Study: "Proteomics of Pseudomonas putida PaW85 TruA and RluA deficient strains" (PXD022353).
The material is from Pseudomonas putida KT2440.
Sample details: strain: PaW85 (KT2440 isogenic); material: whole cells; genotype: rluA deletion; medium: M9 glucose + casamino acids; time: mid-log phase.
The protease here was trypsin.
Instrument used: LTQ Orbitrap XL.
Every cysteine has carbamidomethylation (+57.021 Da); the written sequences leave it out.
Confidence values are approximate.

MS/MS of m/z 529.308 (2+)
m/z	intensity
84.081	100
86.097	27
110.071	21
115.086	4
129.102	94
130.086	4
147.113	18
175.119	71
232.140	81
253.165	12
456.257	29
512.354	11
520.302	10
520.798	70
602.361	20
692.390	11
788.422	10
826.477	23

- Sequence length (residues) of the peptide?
  9 residues in total.

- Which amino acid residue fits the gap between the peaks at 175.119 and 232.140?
  Observed difference: 57.021. Matching residue: glycine (G). Residue mass: 57.021.

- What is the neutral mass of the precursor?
  (m/z − 1.00728) × 2 = 1056.601 Da.

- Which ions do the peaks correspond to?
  {"y1": 175.119, "y2": 232.140, "y5": 602.361, "y7": 788.422, "b4": 456.257, "b7": 826.477, "b2-NH3": 253.165, "precursor-H2O²⁺": 520.302, "precursor-NH3²⁺": 520.798, "immonium K-NH3": 84.081, "immonium L/I": 86.097}

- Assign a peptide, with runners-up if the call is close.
  * IRADLKEGR (confidence 0.98)

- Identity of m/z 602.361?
  The peak at m/z 602.361 is y5: the last 5 residues (LKEGR), charge 1+.

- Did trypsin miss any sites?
  Uncut after R2 and K6; total 2.

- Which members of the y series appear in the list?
  y1, y2, y5 and y7.